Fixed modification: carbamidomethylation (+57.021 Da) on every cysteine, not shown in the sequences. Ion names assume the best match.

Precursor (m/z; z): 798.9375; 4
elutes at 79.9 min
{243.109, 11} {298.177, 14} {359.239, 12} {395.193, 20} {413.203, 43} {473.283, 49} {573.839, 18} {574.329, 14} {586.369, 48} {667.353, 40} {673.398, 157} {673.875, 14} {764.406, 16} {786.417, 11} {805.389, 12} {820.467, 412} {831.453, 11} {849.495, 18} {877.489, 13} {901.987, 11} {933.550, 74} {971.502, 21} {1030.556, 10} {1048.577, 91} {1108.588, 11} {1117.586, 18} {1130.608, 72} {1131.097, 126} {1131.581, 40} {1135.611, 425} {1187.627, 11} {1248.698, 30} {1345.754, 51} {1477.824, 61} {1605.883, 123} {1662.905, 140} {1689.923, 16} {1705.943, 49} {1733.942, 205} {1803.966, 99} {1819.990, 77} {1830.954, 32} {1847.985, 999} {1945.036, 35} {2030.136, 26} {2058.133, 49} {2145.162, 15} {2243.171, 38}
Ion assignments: 359.239 (y3), 473.283 (y4), 586.369 (y5), 673.398 (y6), 820.467 (y7), 933.550 (y8), 1048.577 (y9), 1135.611 (y10), 1248.698 (y11), 1345.754 (y12), 667.353 (b6), 764.406 (b7), 877.489 (b8), 573.839 (b10²⁺), 1477.824 (b13), 1605.883 (b14), 1662.905 (b15), 1733.942 (b16), 1847.985 (b17), 1945.036 (b18), 2058.133 (b19), 2145.162 (b20), 1830.954 (b17-NH3), 2243.171 (b21-NH3), 849.495 (a8), 1705.943 (a16), 1819.990 (a17), 2030.136 (a19), 243.109 (int GAN), 298.177 (int PIS), 413.203 (int PISD)
Top hit: TPRPTNPILRPAYQGANPISDIFSLNALR (prob. 99%)
Mods: none | Elemental formula: C143H230N42O41 | Matched intensity: 87% | Bonds covered: 18 of 28 | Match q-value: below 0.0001 | From protein: hydroxyacid-oxoacid transhydrogenase (SMACR_00662, A0A8S8ZY61) | Position in protein: 346-374 | Neutral mass: 3191.721 Da | Order not shown by the fragments: T1-N6, L9-R10, P11-Y13, A27-R29

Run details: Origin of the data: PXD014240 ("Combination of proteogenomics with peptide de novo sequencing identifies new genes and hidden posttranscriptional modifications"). The biological material was derived from Sordaria macrospora. Recorded for this sample: strain: R19027 (wild type); genotype: wild type; genome: PRJNA391581; material: mycelium; time: 7 days; medium: BMM liquid medium; method: trypsin digestion, pH 8. Protease for the digest: trypsin.